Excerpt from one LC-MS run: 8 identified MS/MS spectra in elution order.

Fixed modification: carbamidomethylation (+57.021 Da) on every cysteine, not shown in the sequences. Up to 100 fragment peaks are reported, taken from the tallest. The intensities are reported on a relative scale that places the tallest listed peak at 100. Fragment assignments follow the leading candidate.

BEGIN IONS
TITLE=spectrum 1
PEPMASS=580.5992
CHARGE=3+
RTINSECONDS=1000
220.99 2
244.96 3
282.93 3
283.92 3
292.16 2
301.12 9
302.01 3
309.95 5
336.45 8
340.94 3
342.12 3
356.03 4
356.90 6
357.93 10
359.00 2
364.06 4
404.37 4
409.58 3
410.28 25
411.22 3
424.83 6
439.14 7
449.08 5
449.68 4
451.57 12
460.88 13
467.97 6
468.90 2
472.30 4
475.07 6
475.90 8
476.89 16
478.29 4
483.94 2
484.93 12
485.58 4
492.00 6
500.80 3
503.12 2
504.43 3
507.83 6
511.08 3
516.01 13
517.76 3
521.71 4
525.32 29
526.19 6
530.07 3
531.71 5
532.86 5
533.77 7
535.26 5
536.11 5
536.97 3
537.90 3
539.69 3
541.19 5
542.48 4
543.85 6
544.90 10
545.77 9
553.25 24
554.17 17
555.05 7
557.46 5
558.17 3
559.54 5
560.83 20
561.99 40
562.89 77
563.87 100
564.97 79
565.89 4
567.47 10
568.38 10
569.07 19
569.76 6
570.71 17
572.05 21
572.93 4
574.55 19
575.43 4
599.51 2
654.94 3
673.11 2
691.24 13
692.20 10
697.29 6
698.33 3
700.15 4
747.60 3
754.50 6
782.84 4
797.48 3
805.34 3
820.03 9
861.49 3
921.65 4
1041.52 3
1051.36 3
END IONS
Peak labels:
- y7, 691.24
- b7++, 410.28
- b8++ +T, 460.88
- b9++ +E, 525.32
- b10-H2O++, 544.90
- parent-H2O+++, 574.55
Shortlist:
#1 HEHNTAETEGTEGLSK [high]

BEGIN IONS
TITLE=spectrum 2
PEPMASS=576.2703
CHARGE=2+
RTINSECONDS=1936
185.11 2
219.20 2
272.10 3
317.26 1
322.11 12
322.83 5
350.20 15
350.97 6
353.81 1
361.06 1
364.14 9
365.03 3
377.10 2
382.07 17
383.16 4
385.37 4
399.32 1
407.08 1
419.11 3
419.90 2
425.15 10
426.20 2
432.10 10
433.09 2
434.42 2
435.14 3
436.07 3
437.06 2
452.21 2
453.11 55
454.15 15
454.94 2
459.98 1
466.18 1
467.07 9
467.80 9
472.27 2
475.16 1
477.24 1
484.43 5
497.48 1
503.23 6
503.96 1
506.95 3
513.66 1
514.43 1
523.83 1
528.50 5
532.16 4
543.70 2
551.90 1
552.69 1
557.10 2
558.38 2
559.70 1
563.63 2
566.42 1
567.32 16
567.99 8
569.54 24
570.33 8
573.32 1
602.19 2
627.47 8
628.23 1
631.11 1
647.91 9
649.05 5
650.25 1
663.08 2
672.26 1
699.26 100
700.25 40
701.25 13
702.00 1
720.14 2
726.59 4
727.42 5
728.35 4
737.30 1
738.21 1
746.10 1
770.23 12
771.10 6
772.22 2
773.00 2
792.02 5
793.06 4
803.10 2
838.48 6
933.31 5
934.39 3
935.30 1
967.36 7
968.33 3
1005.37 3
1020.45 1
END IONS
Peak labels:
- y2 +PR, 272.10
- y3 +C, 432.10
- y4 +A, 503.23
- y6 +PV, 699.26
- y6++, 350.20
- y7 +A, 770.23
- y8 +Y, 933.31
- y8++, 467.07
- b3 +MSY, 382.07
- b4 +A, 453.11
- b7 +PVA, 720.14
- b3-H2O, 364.14
- b4-H2O, 435.14
- b5-H2O, 532.16
- a4, 425.15
- parent-H2O++, 567.32
- b3 isotope, 383.16
- y3 isotope, 433.09
- b4 isotope, 454.15
- y6 isotope, 700.25
- y7 isotope, 771.10
- y8 isotope, 934.39
Shortlist:
#1 MSYAPVACPR [very high]

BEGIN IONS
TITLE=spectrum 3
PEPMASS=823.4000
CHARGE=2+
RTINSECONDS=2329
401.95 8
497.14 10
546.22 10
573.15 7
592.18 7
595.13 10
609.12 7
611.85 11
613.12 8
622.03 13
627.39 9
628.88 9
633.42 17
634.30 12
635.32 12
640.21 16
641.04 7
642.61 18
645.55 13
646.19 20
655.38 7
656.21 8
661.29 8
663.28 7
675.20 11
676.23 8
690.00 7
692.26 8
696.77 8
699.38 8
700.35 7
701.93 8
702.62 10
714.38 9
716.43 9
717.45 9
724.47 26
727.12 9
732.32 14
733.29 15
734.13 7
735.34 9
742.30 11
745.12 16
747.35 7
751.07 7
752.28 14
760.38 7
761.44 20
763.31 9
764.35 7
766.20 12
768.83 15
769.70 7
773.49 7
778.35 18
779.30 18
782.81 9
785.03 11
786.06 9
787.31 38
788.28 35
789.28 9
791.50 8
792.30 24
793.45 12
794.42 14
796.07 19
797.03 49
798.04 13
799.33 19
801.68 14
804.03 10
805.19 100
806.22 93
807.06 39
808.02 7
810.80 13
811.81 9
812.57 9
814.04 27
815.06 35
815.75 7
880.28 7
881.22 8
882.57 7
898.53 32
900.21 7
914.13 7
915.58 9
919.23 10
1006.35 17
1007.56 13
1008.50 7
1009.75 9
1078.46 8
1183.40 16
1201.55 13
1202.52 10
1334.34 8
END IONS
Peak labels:
- y4, 546.22
- y5 +E, 675.20
- y7 +DE, 919.23
- y8 +S, 1006.35
- y12++, 724.47
- b6, 640.21
- y6-NH3, 787.31
- a7, 699.38
- b6 isotope, 641.04
Shortlist:
#1 VVIEQASDEEEEIR [high]

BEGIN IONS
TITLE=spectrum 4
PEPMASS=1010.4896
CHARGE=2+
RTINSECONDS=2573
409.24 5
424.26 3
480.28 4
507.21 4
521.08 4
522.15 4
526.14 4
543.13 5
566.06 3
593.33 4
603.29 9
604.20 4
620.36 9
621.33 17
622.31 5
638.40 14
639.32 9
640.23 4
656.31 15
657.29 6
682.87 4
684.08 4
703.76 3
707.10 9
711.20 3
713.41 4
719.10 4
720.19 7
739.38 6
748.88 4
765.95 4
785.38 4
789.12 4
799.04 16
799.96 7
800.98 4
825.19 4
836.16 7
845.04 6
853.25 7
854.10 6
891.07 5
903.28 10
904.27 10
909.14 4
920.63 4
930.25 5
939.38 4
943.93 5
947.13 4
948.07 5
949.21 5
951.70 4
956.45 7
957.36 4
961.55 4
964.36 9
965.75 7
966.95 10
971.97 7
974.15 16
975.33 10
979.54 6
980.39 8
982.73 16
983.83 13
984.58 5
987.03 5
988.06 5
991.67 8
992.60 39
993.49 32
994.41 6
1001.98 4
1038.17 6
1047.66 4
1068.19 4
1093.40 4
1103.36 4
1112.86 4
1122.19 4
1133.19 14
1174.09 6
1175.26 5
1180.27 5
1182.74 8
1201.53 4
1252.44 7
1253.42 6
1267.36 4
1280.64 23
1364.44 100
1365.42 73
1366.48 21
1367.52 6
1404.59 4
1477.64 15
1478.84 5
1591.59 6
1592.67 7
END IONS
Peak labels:
- y5, 521.08
- y7 +GE, 707.10
- y9 +QE, 964.36
- y10 +E, 1093.40
- y12 +SS, 1267.36
- y13 +P, 1364.44
- y14 +L, 1477.64
- y15 +N, 1591.59
- y17++ +TL, 903.28
- b6, 656.31
- b5-NH3, 526.14
- b6-H2O, 638.40
- b6 isotope, 657.29
- y13 isotope, 1365.42
- y15 isotope, 1592.67
Shortlist:
#1 LTTLNLPSSEQEGETSADK [very high]

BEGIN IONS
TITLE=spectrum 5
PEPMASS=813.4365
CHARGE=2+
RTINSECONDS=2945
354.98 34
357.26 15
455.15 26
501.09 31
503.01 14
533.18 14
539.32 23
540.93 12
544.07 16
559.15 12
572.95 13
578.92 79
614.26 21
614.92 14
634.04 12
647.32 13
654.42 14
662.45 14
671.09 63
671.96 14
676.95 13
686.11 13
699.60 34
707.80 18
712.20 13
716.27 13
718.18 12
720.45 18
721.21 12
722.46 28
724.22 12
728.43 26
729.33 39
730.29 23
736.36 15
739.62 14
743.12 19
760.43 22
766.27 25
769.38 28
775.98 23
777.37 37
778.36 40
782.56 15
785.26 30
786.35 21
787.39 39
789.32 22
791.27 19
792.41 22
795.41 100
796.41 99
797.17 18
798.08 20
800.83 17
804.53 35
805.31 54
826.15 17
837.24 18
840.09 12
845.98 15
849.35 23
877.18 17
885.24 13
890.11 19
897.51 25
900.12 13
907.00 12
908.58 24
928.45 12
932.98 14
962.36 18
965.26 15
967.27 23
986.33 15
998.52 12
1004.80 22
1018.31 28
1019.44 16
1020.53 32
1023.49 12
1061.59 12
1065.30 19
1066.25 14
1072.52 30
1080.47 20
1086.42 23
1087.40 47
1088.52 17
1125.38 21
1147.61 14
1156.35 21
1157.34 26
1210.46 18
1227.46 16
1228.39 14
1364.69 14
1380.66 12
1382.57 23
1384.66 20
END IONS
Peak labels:
- y3 +LPK, 357.26
- y5 +GS, 501.09
- y7 +IY, 777.37
- y10++ +HNQ, 578.92
- y11 +A, 1227.46
- y12++ +I, 671.09
- y14++ +ID, 785.26
- b8, 849.35
- b9 +I, 962.36
- b13, 1382.57
- y6-NH3, 647.32
- b13-H2O, 1364.69
- parent-H2O++, 804.53
- parent-NH3++, 805.31
- y11 isotope, 1228.39
Shortlist:
#1 GIDIAHNQIYGSLPK [very high]

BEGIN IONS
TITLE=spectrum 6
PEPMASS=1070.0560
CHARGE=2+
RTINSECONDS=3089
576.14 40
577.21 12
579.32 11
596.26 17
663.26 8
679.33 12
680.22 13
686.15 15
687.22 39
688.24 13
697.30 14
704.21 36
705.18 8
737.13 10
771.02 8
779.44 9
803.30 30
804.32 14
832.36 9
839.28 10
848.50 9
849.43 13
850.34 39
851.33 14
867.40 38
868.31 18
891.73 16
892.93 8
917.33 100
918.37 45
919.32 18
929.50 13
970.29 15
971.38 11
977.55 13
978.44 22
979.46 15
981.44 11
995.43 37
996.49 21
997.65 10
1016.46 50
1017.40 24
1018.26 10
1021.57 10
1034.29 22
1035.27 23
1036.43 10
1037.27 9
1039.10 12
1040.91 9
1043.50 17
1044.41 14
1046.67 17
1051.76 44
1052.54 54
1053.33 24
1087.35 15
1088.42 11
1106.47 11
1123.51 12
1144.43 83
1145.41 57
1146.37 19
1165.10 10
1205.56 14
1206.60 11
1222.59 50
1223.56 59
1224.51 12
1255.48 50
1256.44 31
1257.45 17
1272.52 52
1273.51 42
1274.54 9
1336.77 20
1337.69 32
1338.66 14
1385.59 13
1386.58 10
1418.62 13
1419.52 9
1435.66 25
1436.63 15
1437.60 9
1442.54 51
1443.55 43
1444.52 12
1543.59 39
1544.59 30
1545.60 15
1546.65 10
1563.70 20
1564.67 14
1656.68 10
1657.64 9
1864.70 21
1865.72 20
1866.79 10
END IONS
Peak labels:
- y5, 576.14
- y6 +Q, 704.21
- y7 +V, 803.30
- y8 +N, 917.33
- y9 +V, 1016.46
- y10 +A, 1087.35
- y11 +G, 1144.43
- y12 +Q, 1272.52
- y13 +I, 1385.59
- y14 +G, 1442.54
- y15 +T, 1543.59
- y16 +L, 1656.68
- y18++ +SN, 929.50
- b6, 596.26
- b7 +T, 697.30
- b9 +GI, 867.40
- b10 +Q, 995.43
- b11 +G, 1052.54
- b12 +A, 1123.51
- b13 +V, 1222.59
- b14 +N, 1336.77
- b15 +V, 1435.66
- b16 +Q, 1563.70
- y6-NH3, 687.22
- b6-NH3, 579.32
- b7-H2O, 679.33
- b7-NH3, 680.22
- b9-H2O, 849.43
- b9-NH3, 850.34
- b10-NH3, 978.44
- b12-NH3, 1106.47
- b13-NH3, 1205.56
- b15-NH3, 1418.62
- y5 isotope, 577.21
- y6-NH3 isotope, 688.24
- y6 isotope, 705.18
- y7 isotope, 804.32
- b9-NH3 isotope, 851.33
- b9 isotope, 868.31
- y8 isotope, 918.37
- b10-NH3 isotope, 979.46
- b10 isotope, 996.49
- y9 isotope, 1017.40
- y10 isotope, 1088.42
- y11 isotope, 1145.41
- b13-NH3 isotope, 1206.60
- y12 isotope, 1273.51
- y13 isotope, 1386.58
- b15-NH3 isotope, 1419.52
- b15 isotope, 1436.63
- y14 isotope, 1443.55
- y15 isotope, 1544.59
- b16 isotope, 1564.67
- y16 isotope, 1657.64
Shortlist:
#1 APISNLTGIQGAVNVQGEDQK [very high]

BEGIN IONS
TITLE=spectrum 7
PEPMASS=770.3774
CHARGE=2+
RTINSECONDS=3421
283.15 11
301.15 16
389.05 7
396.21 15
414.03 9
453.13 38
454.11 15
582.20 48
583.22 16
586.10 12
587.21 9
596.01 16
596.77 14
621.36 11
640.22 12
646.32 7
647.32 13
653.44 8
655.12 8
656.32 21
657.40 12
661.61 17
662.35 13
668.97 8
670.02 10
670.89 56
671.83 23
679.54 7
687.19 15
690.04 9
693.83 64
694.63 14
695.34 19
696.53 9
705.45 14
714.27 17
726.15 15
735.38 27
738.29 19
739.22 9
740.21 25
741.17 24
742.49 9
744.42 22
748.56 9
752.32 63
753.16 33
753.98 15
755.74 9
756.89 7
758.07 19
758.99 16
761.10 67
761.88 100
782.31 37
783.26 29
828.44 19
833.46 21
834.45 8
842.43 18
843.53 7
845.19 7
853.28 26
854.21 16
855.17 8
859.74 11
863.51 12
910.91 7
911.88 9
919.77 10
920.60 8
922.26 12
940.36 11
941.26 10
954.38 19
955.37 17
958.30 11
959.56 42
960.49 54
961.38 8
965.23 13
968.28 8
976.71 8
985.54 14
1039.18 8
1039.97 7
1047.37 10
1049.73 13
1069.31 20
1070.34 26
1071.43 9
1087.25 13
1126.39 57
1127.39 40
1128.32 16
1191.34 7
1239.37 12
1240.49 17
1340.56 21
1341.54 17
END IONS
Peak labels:
- y3 +FMR, 453.13
- y4 +E, 582.20
- y5 +L, 695.34
- y6 +S, 782.31
- y7 +A, 853.28
- y8 +T, 954.38
- y10 +GD, 1126.39
- y12 +TL, 1340.56
- y12++, 670.89
- b3 +AQT, 301.15
- b4 +L, 414.03
- b6 +GD, 586.10
- b7 +T, 687.19
- b9 +AS, 845.19
- b3-H2O, 283.15
- b4-H2O, 396.21
- b8-H2O, 740.21
- b10-H2O, 940.36
- y9 or b11-H2O, 1069.31
- parent-H2O++, 761.10
- y4 isotope, 583.22
- y5 isotope, 696.53
- y7 isotope, 854.21
- y10 isotope, 1127.39
- y12 isotope, 1341.54
Shortlist:
#1 AQTLGDTASLEFMR [very high]

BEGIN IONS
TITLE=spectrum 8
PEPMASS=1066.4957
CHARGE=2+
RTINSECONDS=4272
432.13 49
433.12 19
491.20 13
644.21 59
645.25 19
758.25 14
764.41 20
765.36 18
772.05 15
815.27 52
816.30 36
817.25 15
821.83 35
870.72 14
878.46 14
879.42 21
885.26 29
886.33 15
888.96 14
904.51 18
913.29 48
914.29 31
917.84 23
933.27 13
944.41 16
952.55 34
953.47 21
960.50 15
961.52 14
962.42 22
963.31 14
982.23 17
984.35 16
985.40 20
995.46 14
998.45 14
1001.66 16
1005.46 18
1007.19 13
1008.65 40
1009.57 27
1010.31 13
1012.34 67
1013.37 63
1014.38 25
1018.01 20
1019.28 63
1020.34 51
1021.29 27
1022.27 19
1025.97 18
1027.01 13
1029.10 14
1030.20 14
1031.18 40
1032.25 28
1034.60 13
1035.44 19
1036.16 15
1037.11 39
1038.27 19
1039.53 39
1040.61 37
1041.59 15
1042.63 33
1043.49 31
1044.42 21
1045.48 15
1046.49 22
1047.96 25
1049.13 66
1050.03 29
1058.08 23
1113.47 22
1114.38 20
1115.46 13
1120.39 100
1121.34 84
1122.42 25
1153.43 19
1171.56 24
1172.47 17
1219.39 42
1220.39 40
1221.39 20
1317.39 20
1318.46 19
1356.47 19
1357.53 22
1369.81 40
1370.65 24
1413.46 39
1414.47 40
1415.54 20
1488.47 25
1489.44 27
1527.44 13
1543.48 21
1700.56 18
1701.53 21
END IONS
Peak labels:
- y3 +WAR, 432.13
- y5 +PD, 644.21
- y7 +GN, 815.27
- y8 +F, 962.42
- y9 +G, 1019.28
- y10 +T, 1120.39
- y11 +V, 1219.39
- y13 +GH, 1413.46
- y15++ +VE, 821.83
- y17++ +FD, 952.55
- b4, 491.20
- b8, 913.29
- b9 +V, 1012.34
- b10 +T, 1113.47
- b14, 1488.47
- b16 +PD, 1700.56
- a8, 885.26
- a9, 984.35
- y6 or b7-H2O, 758.25
- y12 or b13-H2O, 1356.47
- y3 isotope, 433.12
- y5 isotope, 645.25
- b8 isotope, 914.29
- y8 isotope, 963.31
- y9 isotope, 1020.34
- b10 isotope, 1114.38
- y10 isotope, 1121.34
- y11 isotope, 1220.39
- y13 isotope, 1414.47
- b14 isotope, 1489.44
- b16 isotope, 1701.53
Shortlist:
#1 DIFDVEGHVTGFGNPDWAR [very high]

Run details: The digestion used trypsin. Precursors were fragmented using CID. Fragment m/z values are accurate only to about 0.5.